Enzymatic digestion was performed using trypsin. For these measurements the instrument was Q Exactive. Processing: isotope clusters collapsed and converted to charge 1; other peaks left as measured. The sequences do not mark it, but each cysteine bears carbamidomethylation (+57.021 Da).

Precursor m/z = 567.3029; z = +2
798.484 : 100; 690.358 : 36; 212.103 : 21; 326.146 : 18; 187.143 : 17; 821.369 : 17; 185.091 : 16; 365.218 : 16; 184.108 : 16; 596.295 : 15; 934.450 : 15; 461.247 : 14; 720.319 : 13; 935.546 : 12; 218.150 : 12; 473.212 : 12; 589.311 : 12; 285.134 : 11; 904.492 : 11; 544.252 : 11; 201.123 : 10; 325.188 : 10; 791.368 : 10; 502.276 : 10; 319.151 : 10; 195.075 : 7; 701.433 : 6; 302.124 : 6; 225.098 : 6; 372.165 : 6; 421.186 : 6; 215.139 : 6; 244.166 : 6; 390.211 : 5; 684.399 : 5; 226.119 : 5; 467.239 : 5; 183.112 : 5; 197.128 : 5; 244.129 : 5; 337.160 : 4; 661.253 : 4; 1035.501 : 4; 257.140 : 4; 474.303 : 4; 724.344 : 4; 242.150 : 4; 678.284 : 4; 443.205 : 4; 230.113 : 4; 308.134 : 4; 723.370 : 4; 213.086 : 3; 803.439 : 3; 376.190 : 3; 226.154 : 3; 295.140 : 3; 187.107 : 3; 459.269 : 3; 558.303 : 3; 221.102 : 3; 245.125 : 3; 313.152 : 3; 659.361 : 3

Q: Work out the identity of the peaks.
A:
y2: 218.150
y3: 365.218
y4: 502.276
y5: 589.311
y6: 690.358
y7: 803.439
y8: 904.492
b2: 230.113
y2-NH3: 201.123
b2-H2O: 212.103
b2-NH3: 213.086
b3-H2O: 313.152
b7-H2O²⁺: 376.190
int. TSH-H2O: 308.134
int. TSH: 326.146
int. SHF: 372.165
int. SHFA: 443.205
int. TSHF: 473.212

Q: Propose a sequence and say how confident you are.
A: QTTITSHFAK
Reliability: confident

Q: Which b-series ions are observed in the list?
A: b2.

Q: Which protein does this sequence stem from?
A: DNA (cytosine-5)-methyltransferase 1 (DNMT1, P26358), residues 164 to 173.

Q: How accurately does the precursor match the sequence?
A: From the calculated m/z, 567.3011, an error of +3.2 ppm follows.